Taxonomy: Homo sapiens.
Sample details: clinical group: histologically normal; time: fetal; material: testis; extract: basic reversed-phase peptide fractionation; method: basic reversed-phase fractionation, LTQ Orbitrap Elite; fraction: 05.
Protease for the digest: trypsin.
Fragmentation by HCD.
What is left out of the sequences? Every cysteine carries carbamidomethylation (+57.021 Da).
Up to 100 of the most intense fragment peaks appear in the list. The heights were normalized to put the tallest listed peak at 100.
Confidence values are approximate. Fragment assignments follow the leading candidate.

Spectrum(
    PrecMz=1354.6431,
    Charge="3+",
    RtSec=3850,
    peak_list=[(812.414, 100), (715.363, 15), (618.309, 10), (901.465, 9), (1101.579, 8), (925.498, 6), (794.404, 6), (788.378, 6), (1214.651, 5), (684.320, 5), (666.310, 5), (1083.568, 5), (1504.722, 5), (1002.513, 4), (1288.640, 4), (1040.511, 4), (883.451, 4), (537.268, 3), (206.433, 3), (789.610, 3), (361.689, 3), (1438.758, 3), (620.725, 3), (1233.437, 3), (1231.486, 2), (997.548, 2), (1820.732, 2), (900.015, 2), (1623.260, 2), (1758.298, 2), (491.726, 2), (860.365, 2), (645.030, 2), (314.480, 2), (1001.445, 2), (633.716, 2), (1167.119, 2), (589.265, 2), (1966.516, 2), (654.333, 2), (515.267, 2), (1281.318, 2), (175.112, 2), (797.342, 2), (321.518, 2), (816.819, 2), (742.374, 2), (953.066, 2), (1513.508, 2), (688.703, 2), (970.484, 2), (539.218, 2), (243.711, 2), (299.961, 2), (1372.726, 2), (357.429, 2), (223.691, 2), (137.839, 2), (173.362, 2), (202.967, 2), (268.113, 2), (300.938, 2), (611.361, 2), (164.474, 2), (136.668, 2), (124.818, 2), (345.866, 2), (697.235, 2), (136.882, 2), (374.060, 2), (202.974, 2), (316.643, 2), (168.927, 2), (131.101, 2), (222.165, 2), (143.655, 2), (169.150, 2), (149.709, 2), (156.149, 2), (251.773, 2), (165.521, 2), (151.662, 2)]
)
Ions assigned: 537.268 PPGGVE internal; 618.309 y6; 715.363 y7; 788.378 b8; 794.404 y8-H2O; 812.414 y8; 883.451 b9-H2O; 901.465 b9; 925.498 y9; 1002.513 b10; 1083.568 b11-H2O; 1101.579 b11; 1214.651 b12; 1288.640 y12; 1372.726 b14; 1504.722 y14
Call: AASKDDSIITVLTGNGDYYSSGNDLTN[+0.9840]FTDIPPGGVEEK
Confidence: tentative, 55%
Competing matches: AASKDDSIITVLTGNGDYYSSGNDLTNFTDIPPGGVEEK as its M+1 isotope (speculative, 20%); AASKDDSIITVLTGN[+0.9840]GDYYSSGNDLTNFTDIPPGGVEEK (speculative, 10%); something else (speculative, 15%)
From protein: Enoyl-CoA delta isomerase 2 (ECI2, O75521) | Protein's organism: Homo sapiens